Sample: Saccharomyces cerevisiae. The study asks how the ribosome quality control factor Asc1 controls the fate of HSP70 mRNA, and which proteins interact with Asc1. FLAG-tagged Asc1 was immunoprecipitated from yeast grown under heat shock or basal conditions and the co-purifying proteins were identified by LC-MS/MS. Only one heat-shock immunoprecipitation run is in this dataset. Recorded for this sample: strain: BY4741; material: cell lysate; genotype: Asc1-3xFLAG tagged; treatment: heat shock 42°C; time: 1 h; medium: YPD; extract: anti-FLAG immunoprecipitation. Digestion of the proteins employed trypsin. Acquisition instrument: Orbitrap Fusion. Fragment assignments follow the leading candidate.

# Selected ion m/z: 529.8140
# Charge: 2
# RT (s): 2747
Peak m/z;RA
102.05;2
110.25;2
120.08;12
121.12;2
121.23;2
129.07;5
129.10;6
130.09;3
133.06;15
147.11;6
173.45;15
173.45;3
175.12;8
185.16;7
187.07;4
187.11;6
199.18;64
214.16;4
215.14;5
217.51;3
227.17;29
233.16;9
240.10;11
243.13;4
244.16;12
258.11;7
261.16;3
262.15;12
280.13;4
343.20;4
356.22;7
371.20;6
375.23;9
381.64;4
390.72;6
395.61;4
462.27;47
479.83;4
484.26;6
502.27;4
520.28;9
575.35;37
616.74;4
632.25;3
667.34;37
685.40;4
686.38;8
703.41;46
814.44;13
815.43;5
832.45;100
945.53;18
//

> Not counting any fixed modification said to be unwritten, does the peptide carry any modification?
The answer is no.

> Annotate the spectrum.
{"832.45": "y7", "199.18": "a2", "462.27": "y4", "703.41": "y6", "575.35": "y5", "227.17": "b2", "945.53": "y8", "814.44": "y7-18", "262.15": "y2", "240.10": "internal EQ-18", "375.23": "y3", "686.38": "y6-17", "175.12": "y1", "356.22": "b3", "258.11": "internal EQ", "215.14": "internal LE-28", "243.13": "internal LE", "685.40": "y6-18", "343.20": "y6-18^2+", "102.05": "E immonium"}

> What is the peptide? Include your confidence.
LLEQLSISR (very high)

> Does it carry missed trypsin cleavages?
No.